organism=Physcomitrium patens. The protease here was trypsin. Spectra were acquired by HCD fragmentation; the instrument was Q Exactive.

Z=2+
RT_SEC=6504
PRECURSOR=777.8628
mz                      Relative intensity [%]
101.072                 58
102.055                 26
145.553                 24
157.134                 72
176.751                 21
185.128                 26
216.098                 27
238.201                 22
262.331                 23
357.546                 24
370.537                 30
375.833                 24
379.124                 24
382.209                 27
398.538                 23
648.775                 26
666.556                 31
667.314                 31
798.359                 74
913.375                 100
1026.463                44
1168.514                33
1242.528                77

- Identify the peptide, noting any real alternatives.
  * AIQSELDMSYNQR (confidence 99%)

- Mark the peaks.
  imm Q 101.072
imm E 102.055
a2 157.134
b2 185.128
int. QS 216.098
b4-H2O 382.209
y5 667.314
y6 798.359
y7 913.375
y8 1026.463
y10 1242.528

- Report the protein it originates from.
  Glucose-6-phosphate 1-dehydrogenase (LOC112276726, A0A2K1IG21), residues 415 to 427.

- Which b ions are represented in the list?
  b2.